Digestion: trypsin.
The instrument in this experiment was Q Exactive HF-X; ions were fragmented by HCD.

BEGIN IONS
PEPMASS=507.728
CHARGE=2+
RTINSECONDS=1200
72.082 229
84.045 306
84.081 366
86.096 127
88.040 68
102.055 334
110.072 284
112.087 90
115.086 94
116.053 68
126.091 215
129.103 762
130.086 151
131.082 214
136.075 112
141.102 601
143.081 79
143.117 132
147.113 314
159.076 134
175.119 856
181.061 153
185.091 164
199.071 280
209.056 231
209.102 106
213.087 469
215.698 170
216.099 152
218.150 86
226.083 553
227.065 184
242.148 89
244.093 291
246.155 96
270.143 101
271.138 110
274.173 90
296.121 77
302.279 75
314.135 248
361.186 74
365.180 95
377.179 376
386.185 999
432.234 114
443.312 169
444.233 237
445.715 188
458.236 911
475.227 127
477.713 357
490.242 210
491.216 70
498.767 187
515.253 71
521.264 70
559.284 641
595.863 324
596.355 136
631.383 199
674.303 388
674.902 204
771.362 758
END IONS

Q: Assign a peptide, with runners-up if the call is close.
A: ENPDTPADR
How sure: secure

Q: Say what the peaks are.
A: 386.185 y7^2+ | 458.236 y4 | 175.119 y1 | 771.362 y7 | 559.284 y5 | 226.083 b2-H2O | 213.087 internal PD | 377.179 y7-H2O^2+ | 102.055 a1 | 84.045 imm(E-H2O) | 244.093 b2 | 314.135 internal PDT | 227.065 b2-NH3 | 185.091 internal PD-CO | 216.099 a2 | 271.138 y5-H2O^2+ | 270.143 internal TPA | 112.087 imm(R-NH3) | 361.186 y3 | 88.040 imm(D)

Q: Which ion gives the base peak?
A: Assignment for m/z 386.185: y7^2+, i.e. the last 7 residues (PDTPADR), charge 2+.

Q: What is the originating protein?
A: 3-ketoacyl-CoA synthase (FAE, D8LTR7), residues 196 to 204.

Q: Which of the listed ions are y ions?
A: y1, y3, y4, y5 and y7.

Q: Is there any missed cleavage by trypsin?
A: The peptide contains none.